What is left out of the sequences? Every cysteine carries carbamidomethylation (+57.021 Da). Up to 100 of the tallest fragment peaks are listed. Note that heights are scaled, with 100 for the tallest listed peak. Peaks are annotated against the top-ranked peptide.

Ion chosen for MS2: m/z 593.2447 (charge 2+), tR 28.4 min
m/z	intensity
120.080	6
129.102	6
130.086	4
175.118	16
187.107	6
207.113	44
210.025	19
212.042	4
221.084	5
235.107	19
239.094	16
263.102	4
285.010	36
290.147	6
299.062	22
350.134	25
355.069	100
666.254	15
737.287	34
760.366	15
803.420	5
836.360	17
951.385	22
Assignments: immonium F 120.08, y1 175.12, a2 207.11, b2 235.11, int. FD 263.10, y2 290.15, b3 350.13, y5 666.25, y6 737.29, y7 836.36, y8 951.39
Peptide: SFDVATCDDR
Chance of being right: 99%
Modifications: only the fixed ones | Bond coverage: 6 of 9 | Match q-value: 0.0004 | Source protein: ST14 transmembrane serine protease matriptase (ST14, A0A8I3MZ27) | Location: 265-274 | Measured neutral mass: 1184.475 Da

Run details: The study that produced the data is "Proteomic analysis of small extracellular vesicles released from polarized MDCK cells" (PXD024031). The sample comes from Canis lupus familiaris. The study asks whether polarized epithelial cells release distinct types of small extracellular vesicles from their apical and basolateral sides. Small extracellular vesicles were isolated from the conditioned media of polarized MDCK cells grown on culture inserts and analysed by shotgun proteomics. Sample details: strain: MDCK; material: small extracellular vesicles (100,000 g pellet) from conditioned medium; medium: culture medium without fetal bovine serum. For digestion, trypsin was used. Instrument of acquisition: Q Exactive.